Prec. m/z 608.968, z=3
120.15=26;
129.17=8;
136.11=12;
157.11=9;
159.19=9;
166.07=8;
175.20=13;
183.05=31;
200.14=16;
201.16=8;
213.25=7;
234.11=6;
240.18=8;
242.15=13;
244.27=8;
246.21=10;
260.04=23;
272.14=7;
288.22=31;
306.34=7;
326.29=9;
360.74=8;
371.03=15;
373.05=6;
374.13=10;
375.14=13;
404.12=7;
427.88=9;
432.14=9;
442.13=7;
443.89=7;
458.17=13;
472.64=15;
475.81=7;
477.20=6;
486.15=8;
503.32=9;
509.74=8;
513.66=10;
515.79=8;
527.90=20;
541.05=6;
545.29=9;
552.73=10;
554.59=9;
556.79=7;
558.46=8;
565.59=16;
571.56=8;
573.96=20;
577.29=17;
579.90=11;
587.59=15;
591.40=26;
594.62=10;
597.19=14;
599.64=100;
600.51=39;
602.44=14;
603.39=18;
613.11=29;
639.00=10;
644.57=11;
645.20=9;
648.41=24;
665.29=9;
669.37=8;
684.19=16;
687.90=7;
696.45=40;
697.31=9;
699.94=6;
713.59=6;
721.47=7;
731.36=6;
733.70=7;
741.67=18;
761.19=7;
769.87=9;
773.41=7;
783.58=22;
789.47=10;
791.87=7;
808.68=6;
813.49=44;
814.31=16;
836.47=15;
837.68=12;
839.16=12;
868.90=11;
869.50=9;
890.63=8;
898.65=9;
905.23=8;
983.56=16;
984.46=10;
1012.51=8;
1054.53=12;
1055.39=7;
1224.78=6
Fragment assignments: 175.20 y1 +R; 246.21 y2 +A; 375.14 y3 +E; 503.32 y4 +K; 721.47 y6 +AF; 836.47 y7 +D; 983.56 y8 +F; 1054.53 y9 +A; 527.90 y9++; 1224.78 y11 +GL; 613.11 y11++; 648.41 y12++ +A; 684.19 y13++ +A; 741.67 y14++ +D; 813.49 y16++ +GS; 200.14 b2 +AQ; 552.73 b12++; 157.11 y1-H2O; 183.05 b2-NH3; 240.18 b3-NH3; 442.13 b5-NH3; 120.15 Imm-F; 984.46 y8 isotope; 1055.39 y9 isotope
Top hit: AQGSDAAGLAFDAFKEAR (99%)
Modified residues: none
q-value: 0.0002
Protein's organism: Methylorubrum extorquens
Precursor neutral mass: 1823.882 Da
Residues the ladder does not order: A1-Q2, G3-S4, G8-L9, A13-F14

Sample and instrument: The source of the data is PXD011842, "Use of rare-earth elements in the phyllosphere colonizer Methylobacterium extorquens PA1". The sample is from Methylorubrum extorquens PA1. Sample details: strain: PA1; material: bacterial cells; setting: in planta (Arabidopsis thaliana phyllosphere). The digestion used trypsin. Acquisition details: instrument Orbitrap Fusion, fragmentation HCD. Fragments were measured at unit resolution, so match them within 0.5 m/z.